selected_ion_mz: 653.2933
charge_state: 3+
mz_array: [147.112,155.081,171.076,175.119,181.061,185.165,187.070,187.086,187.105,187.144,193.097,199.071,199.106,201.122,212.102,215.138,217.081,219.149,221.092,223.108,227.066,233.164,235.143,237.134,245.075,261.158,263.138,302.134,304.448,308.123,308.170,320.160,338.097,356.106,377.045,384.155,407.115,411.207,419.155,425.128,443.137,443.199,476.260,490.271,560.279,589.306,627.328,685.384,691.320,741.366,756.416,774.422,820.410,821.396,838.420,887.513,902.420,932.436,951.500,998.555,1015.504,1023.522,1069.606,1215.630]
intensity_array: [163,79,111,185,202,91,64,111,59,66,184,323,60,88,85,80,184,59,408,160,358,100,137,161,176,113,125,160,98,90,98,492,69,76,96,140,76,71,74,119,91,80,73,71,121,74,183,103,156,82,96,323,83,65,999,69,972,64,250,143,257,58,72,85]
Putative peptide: EDESYGYVLPNHM(ox)M(ox)LK
Match confidence: 0.90
Elemental formula: C85H128N20O29S2
Calculated monoisotopic mass: 1956.8598 Da
Mass error: -0.9 ppm
Intensity explained: 47%
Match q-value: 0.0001
Residues whose order the peaks leave open: E1-D2, E3-V8, P10-N11, H12-L15
Fragment annotation: y1 147.11; y5 691.32; y7 902.42; y8 1015.50; b2 245.08; y5-CH4SO 627.33; y6-CH4SO 741.37; y7-CH4SO 838.42; y7-NH3^2+ 443.20; y8-CH4SO 951.50; b2-H2O 227.07; b3-H2O 356.11; b4-H2O 443.14; a2 217.08; internal SYG 308.12; internal GYV 320.16; internal YGY 384.16

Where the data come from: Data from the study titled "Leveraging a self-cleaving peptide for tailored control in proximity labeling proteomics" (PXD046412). Taxon: Homo sapiens. Experimental condition: material: cells; extract: streptavidin pull-down of biotinylated proteins. The digest was prepared with trypsin. The instrument used was Q Exactive HF. Where isotope peaks gave a fragment's charge, it was converted to its singly charged m/z.